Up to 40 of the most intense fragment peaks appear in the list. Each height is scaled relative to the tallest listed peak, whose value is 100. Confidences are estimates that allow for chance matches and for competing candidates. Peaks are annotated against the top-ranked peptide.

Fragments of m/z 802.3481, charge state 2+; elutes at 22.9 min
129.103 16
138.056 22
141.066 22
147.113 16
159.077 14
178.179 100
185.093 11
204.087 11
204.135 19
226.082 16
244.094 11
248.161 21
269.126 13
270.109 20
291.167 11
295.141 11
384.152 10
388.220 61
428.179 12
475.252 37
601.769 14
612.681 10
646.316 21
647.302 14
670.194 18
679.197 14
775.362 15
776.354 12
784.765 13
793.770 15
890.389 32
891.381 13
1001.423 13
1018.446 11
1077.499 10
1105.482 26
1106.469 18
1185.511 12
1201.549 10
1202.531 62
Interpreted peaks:
- y1-H2O, 129.103
- b2-H2O, 141.066
- y1, 147.113
- b2, 159.077
- internal PS, 185.093
- y2, 204.135
- internal QN[Deamidated], 244.094
- b3-H2O, 269.126
- b3-NH3, 270.109
- y3, 291.167
- b4-H2O, 384.152
- y4, 388.220
- internal QN[Deamidated]PS, 428.179
- y5, 475.252
- y12++, 601.769
- y7, 647.302
- y8, 775.362
- y9, 890.389
- y10-NH3, 1001.423
- y10, 1018.446
- y11, 1105.482
- y12-NH3, 1185.511
- y12, 1202.531
Possible sequences:
1. GTQN[Deamidated]PSQDQGN[Deamidated]SPSGK | 55%
2. GTQN[Deamidated]PSQDQ[Deamidated]GNSPSGK | 20%
3. GTQ[Deamidated]NPSQDQGN[Deamidated]SPSGK | 15%
4. GTQ[Deamidated]NPSQDQ[Deamidated]GNSPSGK | 5%

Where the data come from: Sample details: organism: Mus musculus; material: brain; treatment: fucosidase. The peptides come from proteins digested with trypsin. Mass spectrometer Orbitrap Fusion Lumos, fragmentation HCD.